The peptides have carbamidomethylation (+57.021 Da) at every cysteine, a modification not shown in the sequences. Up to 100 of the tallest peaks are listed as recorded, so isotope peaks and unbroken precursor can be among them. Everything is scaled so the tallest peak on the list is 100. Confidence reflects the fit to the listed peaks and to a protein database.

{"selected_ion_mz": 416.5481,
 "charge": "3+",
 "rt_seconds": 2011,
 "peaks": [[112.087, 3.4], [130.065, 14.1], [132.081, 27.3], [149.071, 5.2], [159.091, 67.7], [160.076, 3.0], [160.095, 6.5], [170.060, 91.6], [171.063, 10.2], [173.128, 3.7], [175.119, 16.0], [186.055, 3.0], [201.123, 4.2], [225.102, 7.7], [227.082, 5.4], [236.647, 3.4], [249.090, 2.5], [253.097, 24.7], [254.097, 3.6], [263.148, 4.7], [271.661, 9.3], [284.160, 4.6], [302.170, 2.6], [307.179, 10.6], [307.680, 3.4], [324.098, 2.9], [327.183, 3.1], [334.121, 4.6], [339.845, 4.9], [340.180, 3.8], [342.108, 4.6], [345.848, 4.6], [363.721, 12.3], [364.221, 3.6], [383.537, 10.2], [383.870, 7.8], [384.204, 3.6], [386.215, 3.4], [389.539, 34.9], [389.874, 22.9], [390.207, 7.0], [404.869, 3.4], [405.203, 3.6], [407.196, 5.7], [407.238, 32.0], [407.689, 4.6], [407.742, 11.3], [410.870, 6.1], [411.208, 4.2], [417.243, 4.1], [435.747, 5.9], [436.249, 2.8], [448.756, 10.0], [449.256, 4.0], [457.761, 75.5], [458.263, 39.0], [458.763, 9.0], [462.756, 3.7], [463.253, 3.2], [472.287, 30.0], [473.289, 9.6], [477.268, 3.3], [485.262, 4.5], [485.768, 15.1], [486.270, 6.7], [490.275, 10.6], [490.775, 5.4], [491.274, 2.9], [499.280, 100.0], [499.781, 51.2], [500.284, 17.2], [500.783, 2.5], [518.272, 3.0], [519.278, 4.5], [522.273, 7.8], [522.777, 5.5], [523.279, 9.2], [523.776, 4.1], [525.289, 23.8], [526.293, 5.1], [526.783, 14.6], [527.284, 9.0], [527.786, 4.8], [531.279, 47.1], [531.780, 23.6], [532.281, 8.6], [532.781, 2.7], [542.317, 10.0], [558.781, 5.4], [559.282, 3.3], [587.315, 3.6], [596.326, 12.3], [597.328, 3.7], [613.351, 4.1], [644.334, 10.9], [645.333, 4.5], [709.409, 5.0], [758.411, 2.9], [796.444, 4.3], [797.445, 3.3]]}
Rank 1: WM[Oxidation]TSLAPNRR
Probability correct: 99%
Modified residues: oxidation on M2
Calculated monoisotopic mass: 1246.6241 Da
Matched intensity: 56%
Bond coverage: 7 of 9
From protein: Ephexin-1 (NGEF, Q8N5V2)
Protein positions: 592-601
Taxon: Homo sapiens
Order taken from the database: P7-R9
What each peak is:
| m/z | ion |
|---|---|
| 175.119 | y1 |
| 542.317 | y4 |
| 271.661 | y4^2+ |
| 613.351 | y5 |
| 307.179 | y5^2+ |
| 363.721 | y6^2+ |
| 407.238 | y7^2+ |
| 457.761 | y8^2+ |
| 531.279 | y9^2+ |
| 334.121 | b2 |
| 525.289 | y4-NH3 |
| 263.148 | y4-NH3^2+ |
| 596.326 | y5-NH3 |
| 709.409 | y6-NH3 |
| 796.444 | y7-NH3 |
| 448.756 | y8-H2O^2+ |
| 499.280 | y9-CH4SO^2+ |
| 522.273 | y9-H2O^2+ |
| 410.870 | p-NH3^3+ |
| 284.160 | internal TSL-H2O |
| 302.170 | internal TSL |
| 112.087 | Imm-R-NH3 |
| 159.091 | Imm-W |
| 160.095 | Imm-W iso1 |
| 307.680 | y5^2+ iso1 |
| 364.221 | y6^2+ iso1 |
| 407.742 | y7^2+ iso1 |
| 411.208 | p-NH3^3+ iso1 |
| 449.256 | y8-H2O^2+ iso1 |
| 458.263 | y8^2+ iso1 |
| 458.763 | y8^2+ iso2 |
| 499.781 | y9-CH4SO^2+ iso1 |
| 500.284 | y9-CH4SO^2+ iso2 |
| 500.783 | y9-CH4SO^2+ iso3 |
| 522.777 | y9-H2O^2+ iso1 |
| 526.293 | y4-NH3 iso1 |
| 531.780 | y9^2+ iso1 |
| 532.281 | y9^2+ iso2 |
| 532.781 | y9^2+ iso3 |
| 597.328 | y5-NH3 iso1 |
| 797.445 | y7-NH3 iso1 |

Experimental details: Taxon: Homo sapiens. Digestion: trypsin. Ion dissociation was performed by HCD.